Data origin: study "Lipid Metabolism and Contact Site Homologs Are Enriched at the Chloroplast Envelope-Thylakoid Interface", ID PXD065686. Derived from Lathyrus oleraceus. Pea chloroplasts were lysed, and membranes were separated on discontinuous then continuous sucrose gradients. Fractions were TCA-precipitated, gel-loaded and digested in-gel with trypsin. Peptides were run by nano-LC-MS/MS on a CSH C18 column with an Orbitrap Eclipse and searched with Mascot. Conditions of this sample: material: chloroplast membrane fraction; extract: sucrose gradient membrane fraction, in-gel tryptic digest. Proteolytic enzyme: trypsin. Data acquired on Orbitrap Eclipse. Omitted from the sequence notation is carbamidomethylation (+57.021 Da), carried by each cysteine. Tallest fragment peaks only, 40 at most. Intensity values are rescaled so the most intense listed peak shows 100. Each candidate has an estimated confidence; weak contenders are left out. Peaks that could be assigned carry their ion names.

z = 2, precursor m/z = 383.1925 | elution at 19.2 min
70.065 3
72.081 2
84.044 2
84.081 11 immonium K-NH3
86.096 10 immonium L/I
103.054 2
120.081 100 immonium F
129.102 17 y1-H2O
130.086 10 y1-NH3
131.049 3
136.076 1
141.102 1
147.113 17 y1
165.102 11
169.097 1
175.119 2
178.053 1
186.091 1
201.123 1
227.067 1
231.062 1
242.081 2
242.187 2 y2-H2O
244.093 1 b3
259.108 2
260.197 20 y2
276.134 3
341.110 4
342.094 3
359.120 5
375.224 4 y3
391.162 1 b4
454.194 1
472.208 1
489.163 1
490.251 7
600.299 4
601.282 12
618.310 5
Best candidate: GADFDIK
Estimated probability: 95%
Modified residues: none; Intensity explained: 69%; Order not fixed by the main ion series: G1-D3